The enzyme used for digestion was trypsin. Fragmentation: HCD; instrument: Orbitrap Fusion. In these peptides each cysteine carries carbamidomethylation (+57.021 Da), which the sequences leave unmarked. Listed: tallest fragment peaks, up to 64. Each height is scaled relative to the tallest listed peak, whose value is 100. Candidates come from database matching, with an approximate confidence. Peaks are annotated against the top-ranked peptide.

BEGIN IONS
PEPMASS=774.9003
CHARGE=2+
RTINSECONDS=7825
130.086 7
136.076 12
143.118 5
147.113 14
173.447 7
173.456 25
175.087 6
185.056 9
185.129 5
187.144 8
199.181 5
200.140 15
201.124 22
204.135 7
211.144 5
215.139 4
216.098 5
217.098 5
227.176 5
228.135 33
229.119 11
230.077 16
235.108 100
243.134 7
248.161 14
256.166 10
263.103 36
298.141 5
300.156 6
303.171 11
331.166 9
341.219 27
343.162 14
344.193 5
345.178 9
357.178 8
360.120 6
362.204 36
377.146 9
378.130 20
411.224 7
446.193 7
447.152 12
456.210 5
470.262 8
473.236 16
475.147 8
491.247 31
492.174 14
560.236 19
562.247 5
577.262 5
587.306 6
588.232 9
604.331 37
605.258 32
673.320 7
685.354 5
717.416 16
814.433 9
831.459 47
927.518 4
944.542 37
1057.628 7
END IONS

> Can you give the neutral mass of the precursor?
A neutral mass of 1547.786 Da follows from (m/z − 1.00728) × 2.

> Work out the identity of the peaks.
y1 +K = 147.113, y2 +T = 248.161, y3 +N = 362.204, y4 +E = 491.247, y5 +L = 604.331, y6 +I = 717.416, y7 +N = 831.459, y8 +I = 944.542, y9 +L = 1057.628, b2 +DF = 263.103, b3 +D = 378.130, b4 +N = 492.174, b5 +L = 605.258, y1-NH3 = 130.086, y3-H2O = 344.193, y3-NH3 = 345.178, y4-H2O = 473.236, y5-NH3 = 587.306, y7-NH3 = 814.433, y8-NH3 = 927.518, b3-H2O = 360.120, b4-NH3 = 475.147, b5-NH3 = 588.232, a2 = 235.108, a5 = 577.262, internal LI-CO = 199.181, internal NL-CO = 200.140, internal LE-CO = 215.139, internal NT = 216.098, internal LI = 227.176, internal NL = 228.135, internal DN = 230.077, internal LE = 243.134, internal NLI = 341.219, internal DNL = 343.162, internal LEN = 357.178, internal FDN = 377.146, internal NILE = 470.262

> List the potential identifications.
DFDNLINILENTK, 99%

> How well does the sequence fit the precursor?
The calculated m/z comes out at 774.8988, for an error of +1.9 ppm.

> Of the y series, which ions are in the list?
y1, y2, y3, y4, y5, y6, y7, y8 and y9.

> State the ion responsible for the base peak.
At m/z 235.108: a2, corresponding to the first 2 residues (DF), charge 1+, minus CO.

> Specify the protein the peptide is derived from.
Anthranilate synthase component 1 (pabB, D5RFM2), residues 155 to 167.